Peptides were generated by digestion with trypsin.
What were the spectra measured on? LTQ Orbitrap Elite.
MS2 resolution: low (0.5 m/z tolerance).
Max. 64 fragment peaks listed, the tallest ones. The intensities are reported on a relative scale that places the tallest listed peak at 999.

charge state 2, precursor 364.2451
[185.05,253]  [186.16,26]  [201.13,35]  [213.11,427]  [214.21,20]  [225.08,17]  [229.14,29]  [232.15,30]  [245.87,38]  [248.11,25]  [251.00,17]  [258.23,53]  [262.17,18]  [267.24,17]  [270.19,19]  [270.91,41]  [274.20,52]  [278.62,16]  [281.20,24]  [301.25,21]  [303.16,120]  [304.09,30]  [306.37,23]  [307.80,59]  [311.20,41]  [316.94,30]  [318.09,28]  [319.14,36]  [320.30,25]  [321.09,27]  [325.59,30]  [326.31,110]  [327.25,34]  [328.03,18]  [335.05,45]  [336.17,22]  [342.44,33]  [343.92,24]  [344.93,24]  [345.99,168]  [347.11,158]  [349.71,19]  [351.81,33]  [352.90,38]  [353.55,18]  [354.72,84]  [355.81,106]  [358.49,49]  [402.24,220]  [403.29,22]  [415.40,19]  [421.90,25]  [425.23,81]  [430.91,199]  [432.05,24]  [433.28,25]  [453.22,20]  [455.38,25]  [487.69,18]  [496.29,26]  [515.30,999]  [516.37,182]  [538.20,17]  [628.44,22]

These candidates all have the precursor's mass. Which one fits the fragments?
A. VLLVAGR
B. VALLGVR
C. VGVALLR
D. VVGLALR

The answer is A.

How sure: almost certain
Annotation:
y5 515.30
b2 213.11
a2 185.05
y4 402.24
y5 13C 516.37
y3 303.16
b3 326.31
b4 425.23
y2 232.15
b5 496.29
y4 13C 403.29
y6 628.44